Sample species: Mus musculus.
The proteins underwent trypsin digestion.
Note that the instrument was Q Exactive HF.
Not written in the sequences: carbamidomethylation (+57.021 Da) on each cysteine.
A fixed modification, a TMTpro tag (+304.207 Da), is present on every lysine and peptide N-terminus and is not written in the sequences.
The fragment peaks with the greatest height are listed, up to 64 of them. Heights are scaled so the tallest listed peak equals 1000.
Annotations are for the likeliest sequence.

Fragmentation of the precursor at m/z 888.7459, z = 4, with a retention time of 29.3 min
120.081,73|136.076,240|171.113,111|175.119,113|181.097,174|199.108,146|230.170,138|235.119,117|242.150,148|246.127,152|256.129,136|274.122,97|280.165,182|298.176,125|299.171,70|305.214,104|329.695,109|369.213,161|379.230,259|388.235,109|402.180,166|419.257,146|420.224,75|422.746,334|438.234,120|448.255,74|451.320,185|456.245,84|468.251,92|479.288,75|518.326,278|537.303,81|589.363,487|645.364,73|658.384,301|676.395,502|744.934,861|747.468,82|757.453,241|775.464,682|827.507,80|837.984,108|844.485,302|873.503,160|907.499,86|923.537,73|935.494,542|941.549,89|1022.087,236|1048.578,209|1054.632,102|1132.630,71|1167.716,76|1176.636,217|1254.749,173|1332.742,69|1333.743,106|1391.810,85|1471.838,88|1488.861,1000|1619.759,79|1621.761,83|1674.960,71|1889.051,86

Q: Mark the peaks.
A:
  175.119 y1
  827.507 y4
  941.549 y5
  1054.632 y6
  1167.716 y7
  1254.749 y8
  1391.810 y9
  1488.861 y10
  744.934 y10++
  1674.960 y12
  837.984 y12++
  873.503 y13++
  1022.087 y16++
  419.257 b1
  518.326 b2
  589.363 b3
  676.395 b4
  775.464 b5
  935.494 b6
  1048.578 b7
  1176.636 b8
  1471.838 y10-NH3
  658.384 b4-H2O
  757.453 b5-H2O
  747.468 a5
  907.499 a6
  171.113 internal VA
  181.097 internal PT-H2O
  199.108 internal PT
  235.119 internal PH
  242.150 internal LQ
  246.127 internal CL-CO
  274.122 internal CL
  280.165 internal PTV-H2O
  298.176 internal PTV
  299.171 internal QIG
  369.213 internal PTVA
  402.180 internal CLQ
  456.245 internal PTVAS
  136.076 Imm-Y
  305.214 whole tag

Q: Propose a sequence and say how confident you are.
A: NVASVCLQIGYPTVASVPHSIINGYKR
Match probability: 0.99

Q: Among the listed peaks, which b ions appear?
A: b1, b2, b3, b4, b5, b6, b7 and b8.

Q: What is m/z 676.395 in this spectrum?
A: The m/z 676.395 peak is b4, meaning the first 4 residues (NVAS), charge 1+.